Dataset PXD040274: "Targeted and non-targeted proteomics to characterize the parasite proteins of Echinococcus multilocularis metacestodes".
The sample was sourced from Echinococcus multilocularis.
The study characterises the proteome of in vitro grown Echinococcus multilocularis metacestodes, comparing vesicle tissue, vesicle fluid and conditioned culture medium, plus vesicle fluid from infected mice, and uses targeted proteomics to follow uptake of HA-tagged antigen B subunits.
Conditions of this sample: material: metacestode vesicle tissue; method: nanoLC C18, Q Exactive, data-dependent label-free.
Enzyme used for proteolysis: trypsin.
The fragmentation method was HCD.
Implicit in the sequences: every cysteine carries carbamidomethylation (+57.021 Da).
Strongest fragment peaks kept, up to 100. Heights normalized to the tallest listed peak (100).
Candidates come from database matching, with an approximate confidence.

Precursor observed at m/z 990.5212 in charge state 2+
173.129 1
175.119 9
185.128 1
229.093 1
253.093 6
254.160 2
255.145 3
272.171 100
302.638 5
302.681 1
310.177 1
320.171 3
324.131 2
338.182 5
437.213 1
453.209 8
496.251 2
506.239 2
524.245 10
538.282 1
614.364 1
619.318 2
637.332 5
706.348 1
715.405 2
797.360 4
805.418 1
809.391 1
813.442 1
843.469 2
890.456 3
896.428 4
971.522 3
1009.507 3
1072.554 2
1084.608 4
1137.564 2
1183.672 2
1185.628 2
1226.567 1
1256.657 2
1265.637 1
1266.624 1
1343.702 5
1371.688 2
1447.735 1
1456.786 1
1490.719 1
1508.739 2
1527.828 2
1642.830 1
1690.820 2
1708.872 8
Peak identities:
ion	m/z
y1 +R	175.119
y2 +P	272.171
y5 +VKD	614.364
y6 +T	715.405
y7 +Q	843.469
y8 +Q	971.522
y9 +L	1084.608
y10 +V	1183.672
y11 +C	1343.702
y12 +L	1456.786
y13 +A	1527.828
y14 +D	1642.830
y15^2 +H	890.456
b3 +SLH	338.182
b4 +D	453.209
b5 +A	524.245
b6 +L	637.332
b7 +C	797.360
b8 +V	896.428
b9 +L	1009.507
b10 +Q	1137.564
b11 +Q	1265.637
b15	1708.872
y2-H2O	254.160
y2-NH3	255.145
b3-H2O	320.171
b5-H2O	506.239
b6-H2O	619.318
b9-H2O^2	496.251
b13-H2O	1447.735
a2	173.129
int(AL)	185.128
int(HD)	253.093
int(HDA)	324.131
int(LHDA)	437.213
Peptide candidates: {"SLHDALCVLQQTVKDPR": "confident"}
Mass error: +1.0 ppm | Matched intensity: 88% | Cleavages seen: 13 of 16 | From protein: T-complex protein 1 subunit beta (EmuJ_000702700, A0A068Y3Z8) | Residues: 470-486 | Species: Echinococcus multilocularis | Observed mass: 1979.028 Da | Stretches of unproven order: S1-L2, V13-D15